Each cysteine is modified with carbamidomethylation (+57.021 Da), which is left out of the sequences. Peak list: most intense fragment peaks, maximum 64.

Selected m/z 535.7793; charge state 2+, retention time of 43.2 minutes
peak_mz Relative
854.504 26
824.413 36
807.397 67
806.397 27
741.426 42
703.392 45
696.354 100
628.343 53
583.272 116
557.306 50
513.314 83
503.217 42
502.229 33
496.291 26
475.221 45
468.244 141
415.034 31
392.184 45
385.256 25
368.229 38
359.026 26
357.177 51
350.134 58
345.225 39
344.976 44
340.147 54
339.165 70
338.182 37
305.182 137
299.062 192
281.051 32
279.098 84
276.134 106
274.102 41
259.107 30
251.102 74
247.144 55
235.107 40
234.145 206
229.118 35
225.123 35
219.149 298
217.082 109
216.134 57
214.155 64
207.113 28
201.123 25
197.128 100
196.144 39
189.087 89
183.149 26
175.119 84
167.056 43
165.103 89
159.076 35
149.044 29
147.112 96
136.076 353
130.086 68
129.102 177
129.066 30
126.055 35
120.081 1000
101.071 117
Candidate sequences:
* VFQIDYASK	secure, 99%
Modifications: none
Molecular formula: C50H75N11O15
Mass error: -0.3 ppm
Backbone bonds with an ion: 7 of 8
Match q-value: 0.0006
Protein: Proteasome subunit alpha type-3 (Prosalpha7, Q9V5C6)
Order not fixed by the main ion series: V1-F2
Fragment assignments: imm. Q at 101.071; imm. F at 120.081; y1-H2O at 129.102; y1-NH3 at 130.086; imm. Y at 136.076; y1 at 147.112; int AS at 159.076; int ID-CO at 201.123; int YA-CO at 207.113; y2-H2O at 216.134; a2 at 219.149; int ID at 229.118; y2 at 234.145; int YA at 235.107; b2 at 247.144; int DY-CO at 251.102; int FQ at 276.134; int DY at 279.098; y3 at 305.182; int DYA at 350.134; int QID at 357.177; y4 at 468.244; y5 at 583.272; y6 at 696.354; y7-H2O at 806.397; y7 at 824.413
Probable co-eluting peptide: SELLDQPLR (2+), giving y1 at 175.119; b2 at 217.082; y3 at 385.256; y4 at 513.314; y5 at 628.343; y6 at 741.426; y7 at 854.504

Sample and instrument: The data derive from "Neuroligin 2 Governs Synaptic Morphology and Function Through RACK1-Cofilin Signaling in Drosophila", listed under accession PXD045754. Sample from Drosophila melanogaster. Recorded for this sample: extract: affinity pull-down. The digest was prepared with trypsin. Mass spectrometer: Q Exactive. Fragmentation method: HCD.